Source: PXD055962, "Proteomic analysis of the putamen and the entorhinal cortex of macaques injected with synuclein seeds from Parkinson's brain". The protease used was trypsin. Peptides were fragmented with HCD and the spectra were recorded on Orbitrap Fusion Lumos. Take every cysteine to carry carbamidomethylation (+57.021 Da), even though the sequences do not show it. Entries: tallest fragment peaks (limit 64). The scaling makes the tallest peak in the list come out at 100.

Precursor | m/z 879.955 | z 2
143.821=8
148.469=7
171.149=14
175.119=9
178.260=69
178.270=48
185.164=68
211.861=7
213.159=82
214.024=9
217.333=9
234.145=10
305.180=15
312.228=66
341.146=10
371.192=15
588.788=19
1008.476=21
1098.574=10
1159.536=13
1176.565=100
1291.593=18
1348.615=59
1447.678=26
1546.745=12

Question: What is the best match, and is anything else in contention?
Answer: VIVVGN(+0.98)PANTNCLTASK [secure]

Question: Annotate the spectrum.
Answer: 1176.565 -> y11 | 213.159 -> b2 | 185.164 -> a2 | 312.228 -> b3 | 1348.615 -> y13 | 1447.678 -> y14 | 1008.476 -> y9 | 588.788 -> y11++ | 1291.593 -> y12 | 371.192 -> int(VVGN(+0.98)) | 305.180 -> y3 | 1159.536 -> y11-NH3 | 1546.745 -> y15 | 234.145 -> y2 | 341.146 -> int(GN(+0.98)PA)

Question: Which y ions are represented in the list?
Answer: y2, y3, y9, y11, y12, y13, y14 and y15.